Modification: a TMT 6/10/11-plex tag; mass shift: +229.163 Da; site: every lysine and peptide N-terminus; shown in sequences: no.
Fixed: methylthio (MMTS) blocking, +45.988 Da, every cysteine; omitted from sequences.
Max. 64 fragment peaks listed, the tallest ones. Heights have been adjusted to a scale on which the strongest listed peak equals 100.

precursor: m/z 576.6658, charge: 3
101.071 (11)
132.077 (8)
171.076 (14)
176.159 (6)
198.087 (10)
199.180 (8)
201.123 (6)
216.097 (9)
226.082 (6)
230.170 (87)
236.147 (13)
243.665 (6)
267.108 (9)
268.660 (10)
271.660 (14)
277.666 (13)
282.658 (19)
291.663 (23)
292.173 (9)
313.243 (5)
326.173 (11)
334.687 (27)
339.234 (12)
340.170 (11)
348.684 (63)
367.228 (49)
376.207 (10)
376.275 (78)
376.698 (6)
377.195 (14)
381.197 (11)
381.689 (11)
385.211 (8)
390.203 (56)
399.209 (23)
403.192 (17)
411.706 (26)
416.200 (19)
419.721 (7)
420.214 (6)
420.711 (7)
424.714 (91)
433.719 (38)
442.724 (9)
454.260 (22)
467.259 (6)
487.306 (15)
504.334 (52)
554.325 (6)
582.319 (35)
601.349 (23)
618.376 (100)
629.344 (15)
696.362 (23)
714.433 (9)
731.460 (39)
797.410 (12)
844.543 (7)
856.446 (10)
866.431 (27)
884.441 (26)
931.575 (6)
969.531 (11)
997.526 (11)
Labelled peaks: 376.275 -> y1 +K; 504.334 -> y2 +Q; 618.376 -> y3 +N; 731.460 -> y4 +I; 844.543 -> y5 +L; 931.575 -> y6 +S; 367.228 -> b1 +H; 454.260 -> b2 +S; 582.319 -> b3 +Q; 291.663 -> b3(2+); 696.362 -> b4 +N; 348.684 -> b4(2+); 797.410 -> b5 +T; 399.209 -> b5(2+); 884.441 -> b6 +S; 442.724 -> b6(2+); 997.526 -> b7 +L; 487.306 -> y2-NH3; 601.349 -> y3-NH3; 714.433 -> y4-NH3; 282.658 -> b3-H2O(2+); 340.170 -> b4-NH3(2+); 390.203 -> b5-H2O(2+); 866.431 -> b6-H2O; 433.719 -> b6-H2O(2+); 339.234 -> a1; 554.325 -> a3; 856.446 -> a6; 969.531 -> a7; 198.087 -> int(SQ-H2O); 201.123 -> int(SL); 216.097 -> int(SQ); 101.071 -> Imm-Q; 230.170 -> whole tag
Possible sequences:
- HSQNTSLINQK (confidence 0.99)
Chemical formula: C68[13C]8H128N20[15N]2O23; Error: +1.4 ppm; Matched intensity: 69%; From protein: Myosin-7 (MYH7, G1TW48); Location: 1717-1727; Peptide ends: one end was not made by the enzyme; Residues the ladder does not order: none

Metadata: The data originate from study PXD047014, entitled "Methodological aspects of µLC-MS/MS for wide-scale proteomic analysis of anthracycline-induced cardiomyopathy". The origin of the sample is Oryctolagus cuniculus. The sample: strain: New Zealand White; material: left ventricular myocardium; tmt channels: daunorubicin-treated and saline control, 3 animals each. The enzyme used for digestion was trypsin. Instrument: Q Exactive, HCD.